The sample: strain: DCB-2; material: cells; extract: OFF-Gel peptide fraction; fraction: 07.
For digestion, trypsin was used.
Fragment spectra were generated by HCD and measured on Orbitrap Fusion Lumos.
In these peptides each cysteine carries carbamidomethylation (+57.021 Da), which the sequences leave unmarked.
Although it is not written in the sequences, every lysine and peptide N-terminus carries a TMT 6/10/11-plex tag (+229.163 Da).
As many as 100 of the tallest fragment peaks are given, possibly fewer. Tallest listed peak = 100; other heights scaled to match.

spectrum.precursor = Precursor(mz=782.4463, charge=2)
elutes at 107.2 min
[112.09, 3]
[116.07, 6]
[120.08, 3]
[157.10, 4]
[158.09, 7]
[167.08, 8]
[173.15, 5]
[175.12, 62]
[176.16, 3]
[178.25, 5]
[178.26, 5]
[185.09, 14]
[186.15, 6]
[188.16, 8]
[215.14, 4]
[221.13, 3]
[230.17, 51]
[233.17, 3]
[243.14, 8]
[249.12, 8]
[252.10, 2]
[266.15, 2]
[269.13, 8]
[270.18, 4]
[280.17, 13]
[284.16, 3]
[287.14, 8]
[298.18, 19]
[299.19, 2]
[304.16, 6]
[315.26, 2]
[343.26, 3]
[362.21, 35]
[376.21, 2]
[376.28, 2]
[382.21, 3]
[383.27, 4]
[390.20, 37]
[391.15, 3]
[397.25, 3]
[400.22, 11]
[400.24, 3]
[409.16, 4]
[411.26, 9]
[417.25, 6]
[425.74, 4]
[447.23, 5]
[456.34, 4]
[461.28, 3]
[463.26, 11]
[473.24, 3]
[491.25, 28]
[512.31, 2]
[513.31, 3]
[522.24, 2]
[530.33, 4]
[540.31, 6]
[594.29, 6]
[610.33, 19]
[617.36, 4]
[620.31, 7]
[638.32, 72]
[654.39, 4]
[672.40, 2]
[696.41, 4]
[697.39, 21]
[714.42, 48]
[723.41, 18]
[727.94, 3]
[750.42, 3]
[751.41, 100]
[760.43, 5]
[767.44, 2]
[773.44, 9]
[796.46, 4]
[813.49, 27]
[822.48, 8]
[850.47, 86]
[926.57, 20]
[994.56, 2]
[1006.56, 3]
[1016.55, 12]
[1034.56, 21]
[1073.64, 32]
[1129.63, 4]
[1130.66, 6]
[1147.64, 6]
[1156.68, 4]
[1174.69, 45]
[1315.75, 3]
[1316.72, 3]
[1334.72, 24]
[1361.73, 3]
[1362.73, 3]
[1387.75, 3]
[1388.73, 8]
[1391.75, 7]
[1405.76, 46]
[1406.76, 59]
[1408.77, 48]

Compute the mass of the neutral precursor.
Applying (m/z − 1.00728) × 2 yields 1562.878 Da.

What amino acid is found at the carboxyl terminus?
Arginine (R)

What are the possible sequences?
CTFIVPSILER
Reliability: 0.99

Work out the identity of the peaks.
751.41  b4
850.47  b5
638.32  b3
175.12  y1
230.17  intact tag
714.42  y6
1174.69  y10
390.20  b1
362.21  a1
1073.64  y9
491.25  b2
813.49  y7
1034.56  b7
697.39  y6-NH3
926.57  y8
298.18  int(PSI)
610.33  a3
723.41  a4
185.09  int(PS)
280.17  int(PSI-H2O)
1016.55  b7-H2O
400.22  y3-NH3
463.26  a2
411.26  int(PSIL)
773.44  parent-H2O^2
287.14  y2-NH3
167.08  int(PS-H2O)
249.12  int(TF)
243.14  int(LE)
822.48  a5
620.31  b3-H2O
158.09  y1-NH3
304.16  y2
540.31  int(PSILE)
417.25  y3
1147.64  b8
215.14  int(LE-CO)
1129.63  b8-H2O
796.46  y7-NH3
157.10  int(PS-CO)
1156.68  y10-H2O
696.41  y6-H2O
530.33  y4
617.36  y5
473.24  b2-H2O
120.08  imm(F)
112.09  imm(R-NH3)
221.13  int(TF-CO)
284.16  int(VPS)
1006.56  a7
461.28  int(TFIV)
397.25  int(IVPS)
513.31  y4-NH3
266.15  int(VPS-H2O)

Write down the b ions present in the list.
b1, b2, b3, b4, b5, b7 and b8.

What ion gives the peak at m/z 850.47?
The signal at m/z 850.47 corresponds to b5, namely the first 5 residues (CTFIV), charge 1+.

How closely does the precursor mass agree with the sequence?
Calculation gives m/z 782.4419, hence an error of +5.6 ppm.

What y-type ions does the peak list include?
y1, y2, y3, y4, y5, y6, y7, y8, y9 and y10.